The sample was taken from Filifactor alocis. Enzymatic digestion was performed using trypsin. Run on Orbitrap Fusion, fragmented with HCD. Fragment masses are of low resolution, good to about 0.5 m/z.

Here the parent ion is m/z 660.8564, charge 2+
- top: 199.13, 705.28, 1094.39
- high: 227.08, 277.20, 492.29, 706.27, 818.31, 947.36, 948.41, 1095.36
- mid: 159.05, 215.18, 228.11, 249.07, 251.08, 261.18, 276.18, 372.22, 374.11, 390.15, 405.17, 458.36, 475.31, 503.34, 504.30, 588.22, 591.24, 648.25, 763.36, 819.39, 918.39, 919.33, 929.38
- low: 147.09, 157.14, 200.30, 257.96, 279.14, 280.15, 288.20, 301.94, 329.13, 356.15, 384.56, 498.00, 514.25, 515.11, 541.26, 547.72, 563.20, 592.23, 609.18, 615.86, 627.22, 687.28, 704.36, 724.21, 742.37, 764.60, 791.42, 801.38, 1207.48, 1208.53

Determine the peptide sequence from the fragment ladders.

The precursor has m/z 660.8564 and charge 2+, which gives a neutral mass of 1319.698 Da.

In the y series, reading runs from the C-terminus and begins at water plus a proton (19.018):
y1 147.09: +128.07 = K/Q
y2 276.18: +129.09 = E
y3 405.17: +128.99 = E
y4 492.29: +87.12 = S
y5 591.24: +98.95 = V
y6 648.25: +57.01 = G
y7 705.28: +57.03 = G
y8 818.31: +113.03 = L/I
y9 947.36: +129.05 = E
y10 1094.39: +147.03 = F
y11 1207.48: +113.09 = L/I
Last y ion to MH+: 113.23 = L/I

b ions: N-terminus first, starting mass one proton (1.007):
b2 227.08: +226.07 = maybe E + P, or L/I + L/I; order not shown
b3 374.11: +147.03 = F
b4 503.34: +129.23 = E

The assignment is IIFELGGVSEEK, and calculation gives its mass as 1319.697 Da. The steps do not tell L from I or K from Q, so the letters chosen there are not shown by the ladders.

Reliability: almost certain, 99%
What each peak is: 1094.39 -> y10; 199.13 -> a2; 705.28 -> y7; 818.31 -> y8; 227.08 -> b2; 1095.36 -> y10 M+1; 947.36 -> y9; 492.29 -> y4; 706.27 -> y7 M+1; 948.41 -> y9 M+1; 503.34 -> b4; 819.39 -> y8 M+1; 648.25 -> y6; 475.31 -> a4; 276.18 -> y2; 374.11 -> b3; 929.38 -> y9-H2O; 504.30 -> b4 M+1; 591.24 -> y5; 588.22 -> a5; 405.17 -> y3; 356.15 -> b3-H2O; 687.28 -> y7-H2O; 547.72 -> y10++; 147.09 -> y1; 1207.48 -> y11